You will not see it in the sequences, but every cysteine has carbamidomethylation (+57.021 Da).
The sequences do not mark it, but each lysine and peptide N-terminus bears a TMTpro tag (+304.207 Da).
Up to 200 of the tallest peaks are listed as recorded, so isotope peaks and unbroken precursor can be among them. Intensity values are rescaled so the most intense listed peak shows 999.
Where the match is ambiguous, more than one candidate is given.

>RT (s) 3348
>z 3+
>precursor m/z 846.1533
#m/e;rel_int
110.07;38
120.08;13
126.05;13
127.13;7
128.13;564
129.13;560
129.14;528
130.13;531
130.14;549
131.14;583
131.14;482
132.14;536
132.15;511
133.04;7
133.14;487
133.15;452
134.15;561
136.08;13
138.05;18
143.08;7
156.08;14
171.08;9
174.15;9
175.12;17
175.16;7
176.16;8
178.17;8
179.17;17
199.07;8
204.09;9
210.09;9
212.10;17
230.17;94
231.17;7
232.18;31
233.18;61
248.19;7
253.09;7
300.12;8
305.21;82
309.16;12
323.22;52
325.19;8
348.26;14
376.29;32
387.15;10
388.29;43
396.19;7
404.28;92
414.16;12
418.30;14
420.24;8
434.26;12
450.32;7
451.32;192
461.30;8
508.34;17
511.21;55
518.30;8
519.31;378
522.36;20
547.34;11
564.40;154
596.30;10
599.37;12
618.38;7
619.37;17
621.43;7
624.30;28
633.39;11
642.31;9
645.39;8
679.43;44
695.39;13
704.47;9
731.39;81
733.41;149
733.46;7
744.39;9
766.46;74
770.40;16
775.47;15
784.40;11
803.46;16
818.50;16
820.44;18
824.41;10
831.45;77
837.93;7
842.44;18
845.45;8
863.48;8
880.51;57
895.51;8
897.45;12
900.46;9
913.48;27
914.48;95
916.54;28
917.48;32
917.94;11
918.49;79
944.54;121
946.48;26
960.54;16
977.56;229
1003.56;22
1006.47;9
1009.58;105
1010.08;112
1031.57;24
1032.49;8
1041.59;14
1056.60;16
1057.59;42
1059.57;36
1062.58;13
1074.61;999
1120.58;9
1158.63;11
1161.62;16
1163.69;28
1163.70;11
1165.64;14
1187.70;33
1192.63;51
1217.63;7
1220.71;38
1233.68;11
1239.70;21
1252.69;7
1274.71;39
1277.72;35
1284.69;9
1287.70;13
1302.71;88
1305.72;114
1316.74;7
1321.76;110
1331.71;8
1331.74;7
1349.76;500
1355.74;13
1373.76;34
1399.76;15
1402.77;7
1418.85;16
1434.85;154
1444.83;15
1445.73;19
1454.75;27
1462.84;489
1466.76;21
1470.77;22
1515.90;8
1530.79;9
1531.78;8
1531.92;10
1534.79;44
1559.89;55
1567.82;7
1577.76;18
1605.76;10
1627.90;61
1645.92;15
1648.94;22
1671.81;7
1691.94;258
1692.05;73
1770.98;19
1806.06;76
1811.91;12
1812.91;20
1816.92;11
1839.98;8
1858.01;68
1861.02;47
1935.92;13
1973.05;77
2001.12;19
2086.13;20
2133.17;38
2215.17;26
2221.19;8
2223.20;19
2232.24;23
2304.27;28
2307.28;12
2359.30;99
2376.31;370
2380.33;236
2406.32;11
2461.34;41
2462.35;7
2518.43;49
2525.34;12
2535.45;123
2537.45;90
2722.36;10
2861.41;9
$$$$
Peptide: VDPDKGELPPNSDIK
Confidence in the match: almost certain
Modified residues: only the fixed ones | Formula: C94[13C]21H189N21[15N]6O35 | Theoretical neutral mass: 2535.4366 Da | Precursor error: +0.6 ppm | Matched intensity: 74% | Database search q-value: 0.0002 | Neutral mass: 2535.438 Da
Annotated peaks:
y7 1074.61
reporter ion 131.14
reporter ion 128.13
reporter ion 134.15
reporter ion 129.13
reporter ion 130.14
reporter ion 132.14
reporter ion 130.13
reporter ion 129.14
reporter ion 132.15
b7 1349.76
b8 1462.84
reporter ion 133.14
reporter ion 131.14
reporter ion 133.15
b2 519.31
y6 977.56
y1 451.32
y2 564.40
a8 1434.85
internal-PDKGEL 944.54
y13^2 isotope 1010.08
a7 1321.76
y13^2 1009.58
b1 404.28
tag ion 305.21
b4 731.39
b13 1973.05
internal-PDKGE 831.45
y11 1806.06
y4 766.46
b12 1858.01
y5 880.51
b9 1559.89
internal-PPNSD 511.21
y3 679.43
y7-NH3 1057.59
b6 1220.71
y14 2133.17
y10 1373.76
y8 1187.70
a1 376.29
internal-PPNSDI 624.30
b5 1163.69
b14 2086.13
b11 1770.98
y13-NH3 2001.12
internal-KGE 619.37
internal-PN 212.10
y7-H2O 1056.60
y6-NH3 960.54
b8-H2O 1444.83
y10-H2O 1355.74
internal-PNSD 414.16
internal-PPN 309.16
internal-PDK 645.39
y5-NH3 863.48
y9 1316.74
reporter ion 127.13
b7-H2O 1331.74
internal-PPNS 396.19

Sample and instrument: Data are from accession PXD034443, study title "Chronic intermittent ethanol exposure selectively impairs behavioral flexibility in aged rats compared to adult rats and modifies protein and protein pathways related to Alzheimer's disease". The sample is from Rattus norvegicus. Conditions of this sample: material: hippocampus; time: aged (70 weeks old at start); tmt mix: ethanol gavage and water gavage rats; fraction: 22. Protease: trypsin. Instrument: Q Exactive HF.